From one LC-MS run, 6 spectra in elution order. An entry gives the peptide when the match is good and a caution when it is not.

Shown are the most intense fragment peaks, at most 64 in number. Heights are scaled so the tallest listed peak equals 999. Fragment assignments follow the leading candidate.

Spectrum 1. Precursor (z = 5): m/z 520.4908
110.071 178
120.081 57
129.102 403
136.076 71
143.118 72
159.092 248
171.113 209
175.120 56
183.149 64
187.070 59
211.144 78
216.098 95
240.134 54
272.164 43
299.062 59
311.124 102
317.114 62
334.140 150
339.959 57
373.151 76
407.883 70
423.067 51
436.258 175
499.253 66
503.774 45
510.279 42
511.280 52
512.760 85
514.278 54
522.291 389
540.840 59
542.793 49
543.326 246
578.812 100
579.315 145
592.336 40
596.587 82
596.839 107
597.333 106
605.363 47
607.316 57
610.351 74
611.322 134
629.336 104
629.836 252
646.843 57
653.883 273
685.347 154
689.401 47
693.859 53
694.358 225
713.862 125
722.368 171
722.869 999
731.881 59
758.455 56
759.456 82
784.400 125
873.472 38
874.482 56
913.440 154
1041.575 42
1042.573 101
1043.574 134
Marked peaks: y4 = 511.280; y5 = 610.351; y9^2 = 540.840; y10^2 = 605.363; y11^2 = 653.883; y11^3 = 436.258; y12^2 = 689.401; b2 = 216.098; b10^2 = 542.793; b11^2 = 611.322; b11^3 = 407.883; b12^2 = 646.843; y10-17^2 = 596.839; immonium H = 110.071
Best match: SQKIDRLDGAHAPELTKKVQRHA (highly likely, 90%)
Modifications: none
Matched intensity: 18%
From protein: Glutaredoxin-3 (GLRX3, O76003)
Taxon: Homo sapiens

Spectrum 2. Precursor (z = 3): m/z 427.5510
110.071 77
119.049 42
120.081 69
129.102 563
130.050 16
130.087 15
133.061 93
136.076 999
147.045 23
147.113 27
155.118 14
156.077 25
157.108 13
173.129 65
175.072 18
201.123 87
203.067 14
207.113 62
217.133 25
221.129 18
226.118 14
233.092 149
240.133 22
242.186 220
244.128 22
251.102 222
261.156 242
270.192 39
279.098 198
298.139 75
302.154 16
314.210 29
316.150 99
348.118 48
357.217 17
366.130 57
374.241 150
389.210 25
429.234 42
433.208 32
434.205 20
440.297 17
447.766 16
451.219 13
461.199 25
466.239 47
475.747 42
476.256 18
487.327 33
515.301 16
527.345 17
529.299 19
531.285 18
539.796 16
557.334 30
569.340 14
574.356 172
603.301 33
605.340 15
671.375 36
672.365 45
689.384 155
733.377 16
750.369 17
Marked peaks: y3 = 466.239; y4 = 603.301; y4^2 = 302.154; y5 = 750.369; y7^2 = 475.747; y8^2 = 539.796; y9^3 = 389.210; b2 = 203.067; y1-17 = 130.050; a2 = 175.072; immonium H = 110.071; immonium F = 120.081; immonium Y = 136.076
Best match: DSKSLFHYRQ (more likely than not, 80%)

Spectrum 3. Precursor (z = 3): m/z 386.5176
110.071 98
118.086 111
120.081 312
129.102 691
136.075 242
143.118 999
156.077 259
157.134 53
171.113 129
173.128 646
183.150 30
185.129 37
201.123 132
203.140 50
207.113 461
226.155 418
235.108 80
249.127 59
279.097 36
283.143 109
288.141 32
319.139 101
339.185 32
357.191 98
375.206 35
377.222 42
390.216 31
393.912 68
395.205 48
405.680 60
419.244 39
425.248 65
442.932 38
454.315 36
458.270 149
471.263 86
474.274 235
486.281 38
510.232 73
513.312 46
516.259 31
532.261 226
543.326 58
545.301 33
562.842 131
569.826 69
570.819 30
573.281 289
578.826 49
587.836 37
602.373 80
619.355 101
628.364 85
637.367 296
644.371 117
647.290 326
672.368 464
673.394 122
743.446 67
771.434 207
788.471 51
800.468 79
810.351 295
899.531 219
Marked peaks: y1 = 156.077; y4 = 532.261; y5 = 647.290; y6 = 810.351; y6^2 = 405.680; b2 = 201.123; a2 = 173.128; immonium H = 110.071; immonium F = 120.081; immonium Y = 136.075
Best match: LSFYDGYRH (highly likely, 90%)
Modifications: none
Matched intensity: 27%
From protein: 6-phosphogluconate dehydrogenase, decarboxylating (PGD, P52209)
Taxon: Homo sapiens

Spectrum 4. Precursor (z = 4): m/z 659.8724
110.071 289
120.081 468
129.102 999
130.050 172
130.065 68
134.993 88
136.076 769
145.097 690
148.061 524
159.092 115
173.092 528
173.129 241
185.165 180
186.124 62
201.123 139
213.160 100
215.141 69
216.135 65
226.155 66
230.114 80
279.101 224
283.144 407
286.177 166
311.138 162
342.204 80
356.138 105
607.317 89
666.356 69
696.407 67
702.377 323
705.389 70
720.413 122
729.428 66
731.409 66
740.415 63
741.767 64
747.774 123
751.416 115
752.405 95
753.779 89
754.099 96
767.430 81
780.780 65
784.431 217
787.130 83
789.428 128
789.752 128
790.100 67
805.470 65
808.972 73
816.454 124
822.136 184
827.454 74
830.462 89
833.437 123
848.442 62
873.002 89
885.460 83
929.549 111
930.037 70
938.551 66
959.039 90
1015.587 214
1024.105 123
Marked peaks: y1 = 148.061; y2 = 279.101; y5 = 607.317; y7 = 848.442; y19^3 = 751.416; y20^3 = 784.431; y21^3 = 822.136; b2 = 173.092; b3 = 286.177; b17^2 = 959.039; b18^2 = 1015.587; b20^3 = 753.779; y1-18 = 130.050; y6-18 = 702.377; a2 = 145.097; int(LVE) = 342.204; immonium H = 110.071
Best match: TALVELLKHKPKATEEQLKTVME (highly likely, 90%)
Modifications: none
Matched intensity: 38%
From protein: Albumin (ALB, P02769)
Taxon: Bos taurus

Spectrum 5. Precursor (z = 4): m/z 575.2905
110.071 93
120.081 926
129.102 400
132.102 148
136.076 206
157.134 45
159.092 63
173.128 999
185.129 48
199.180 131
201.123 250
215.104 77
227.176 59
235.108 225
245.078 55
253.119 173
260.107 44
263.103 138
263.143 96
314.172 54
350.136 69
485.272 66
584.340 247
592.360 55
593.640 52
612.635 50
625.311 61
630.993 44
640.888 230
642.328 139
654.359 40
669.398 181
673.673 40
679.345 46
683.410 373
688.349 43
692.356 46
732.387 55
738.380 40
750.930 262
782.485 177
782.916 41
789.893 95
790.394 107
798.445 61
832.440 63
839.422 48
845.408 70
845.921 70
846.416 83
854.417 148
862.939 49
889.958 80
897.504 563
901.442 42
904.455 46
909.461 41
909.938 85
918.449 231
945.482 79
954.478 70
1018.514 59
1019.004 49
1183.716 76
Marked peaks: y1 = 132.102; y2 = 263.143; b2 = 201.123; b14^2 = 782.916; b15^2 = 832.440; b16^2 = 889.958; b16^3 = 593.640; b17^2 = 954.478; b18^2 = 1018.514; b18^3 = 679.345; y14-18^2 = 846.416; b17-18^2 = 945.482; a2 = 173.128; immonium F = 120.081
Best match: TVAAVFRGRMSMKEVDEQML (highly likely, 90%)
Modifications: none
Matched intensity: 34%

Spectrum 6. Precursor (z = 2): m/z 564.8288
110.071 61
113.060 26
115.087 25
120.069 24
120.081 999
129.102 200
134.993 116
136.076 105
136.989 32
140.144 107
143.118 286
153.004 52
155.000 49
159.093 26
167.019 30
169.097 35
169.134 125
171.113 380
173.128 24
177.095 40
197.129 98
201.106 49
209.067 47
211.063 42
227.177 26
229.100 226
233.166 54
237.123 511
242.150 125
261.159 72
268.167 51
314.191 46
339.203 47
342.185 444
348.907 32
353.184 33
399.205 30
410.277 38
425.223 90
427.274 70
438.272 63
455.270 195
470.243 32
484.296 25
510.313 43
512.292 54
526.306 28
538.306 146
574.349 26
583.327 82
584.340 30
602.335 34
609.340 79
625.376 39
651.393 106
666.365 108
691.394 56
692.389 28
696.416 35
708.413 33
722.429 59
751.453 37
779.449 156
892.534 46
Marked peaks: y2 = 237.123; b2 = 171.113; b3 = 242.150; b4 = 339.203; b5 = 438.272; b7 = 666.365; b8 = 779.449; b9 = 892.534; a2 = 143.118; a5 = 410.277; a8 = 751.453; int(AP) = 169.097; int(PV-28) = 169.134; int(PV) = 197.129; int(PM-28) = 201.106; int(II) = 227.177; int(PM) = 229.100; int(IF-28) = 233.166; int(IF) = 261.159; int(APV) = 268.167; int(PMI) = 342.185; int(PVPM) = 425.223; int(PMII) = 455.270; int(PVPMI) = 538.306; int(PMIIF) = 602.335; int(PVPMII) = 651.393; immonium F = 120.081
Best match: GLAPVPMIIFA (highly likely, 95%)
Modifications: none
Matched intensity: 71%
From protein: Uroporphyrinogen decarboxylase (UROD, P06132)
Taxon: Homo sapiens

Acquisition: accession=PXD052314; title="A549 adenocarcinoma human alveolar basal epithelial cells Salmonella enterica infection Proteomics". Organisms in this study: Escherichia coli and Homo sapiens. The experiment did not involve protease digestion of the sample. Spectra were acquired by HCD fragmentation; the instrument was Orbitrap Exploris 480.